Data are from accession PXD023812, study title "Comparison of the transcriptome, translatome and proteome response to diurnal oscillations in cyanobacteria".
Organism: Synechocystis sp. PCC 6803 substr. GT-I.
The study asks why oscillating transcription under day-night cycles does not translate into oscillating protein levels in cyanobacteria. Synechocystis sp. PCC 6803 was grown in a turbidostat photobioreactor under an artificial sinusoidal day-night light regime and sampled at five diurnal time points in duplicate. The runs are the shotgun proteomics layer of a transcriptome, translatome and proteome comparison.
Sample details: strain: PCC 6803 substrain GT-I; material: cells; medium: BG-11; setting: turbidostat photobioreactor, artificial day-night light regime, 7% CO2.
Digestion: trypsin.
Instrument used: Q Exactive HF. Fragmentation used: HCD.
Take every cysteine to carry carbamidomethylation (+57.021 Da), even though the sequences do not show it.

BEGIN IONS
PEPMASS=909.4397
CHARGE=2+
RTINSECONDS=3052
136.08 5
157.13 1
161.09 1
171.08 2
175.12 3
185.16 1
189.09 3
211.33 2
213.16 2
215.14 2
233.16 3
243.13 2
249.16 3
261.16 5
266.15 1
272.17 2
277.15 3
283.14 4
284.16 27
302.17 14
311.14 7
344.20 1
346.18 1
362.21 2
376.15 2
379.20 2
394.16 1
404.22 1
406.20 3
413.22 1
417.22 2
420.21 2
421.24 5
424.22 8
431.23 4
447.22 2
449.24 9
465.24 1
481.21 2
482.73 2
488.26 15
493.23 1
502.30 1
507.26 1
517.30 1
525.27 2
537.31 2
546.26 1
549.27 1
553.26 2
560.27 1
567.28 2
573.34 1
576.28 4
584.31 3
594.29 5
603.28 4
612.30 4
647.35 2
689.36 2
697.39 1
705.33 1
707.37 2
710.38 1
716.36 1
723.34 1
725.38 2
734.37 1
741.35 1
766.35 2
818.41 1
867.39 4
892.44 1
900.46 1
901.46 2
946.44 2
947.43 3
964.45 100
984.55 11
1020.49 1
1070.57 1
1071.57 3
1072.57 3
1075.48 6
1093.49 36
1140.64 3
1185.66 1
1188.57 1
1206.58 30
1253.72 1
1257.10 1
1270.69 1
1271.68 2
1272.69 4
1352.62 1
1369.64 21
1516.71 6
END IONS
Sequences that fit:
1) STLFYLEPTYDANQR | 99%
Precursor error: +0.9 ppm
Share of listed intensity explained: 81%
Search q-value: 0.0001
Protein match: Amidase enhancer (lytB, Q55763)
Location: 462-476
Taxon: Synechocystis sp.
Neutral mass: 1816.865 Da
Residues the ladder does not order: S1-T2, N13-Q14
Matched peaks: 136.08 [imm(Y)], 161.09 [a2], 171.08 [b2-18], 175.12 [y1], 189.09 [b2], 215.14 [int TL], 233.16 [int LF-28], 243.13 [int LE], 249.16 [int YL-28], 261.16 [int LF], 277.15 [int YL], 283.14 [int FY-28], 284.16 [b3-18], 302.17 [b3], 311.14 [int FY], 344.20 [int TLF-18], 362.21 [int TLF], 406.20 [int YLE], 417.22 [y3], 421.24 [a4], 424.22 [int LFY], 431.23 [b4-18], 449.24 [b4], 482.73 [y8^2], 488.26 [y4], 525.27 [int TLFY], 537.31 [int LFYL], 553.26 [int FYLE], 584.31 [a5], 594.29 [b5-18], 603.28 [y5], 612.30 [b5], 697.39 [a6], 707.37 [b6-18], 725.38 [b6], 766.35 [y6], 867.39 [y7], 946.44 [y8-18], 947.43 [y8-17], 964.45 [y8], 1075.48 [y9-18], 1093.49 [y9], 1188.57 [y10-18], 1206.58 [y10], 1352.62 [y11-17], 1369.64 [y11], 1516.71 [y12]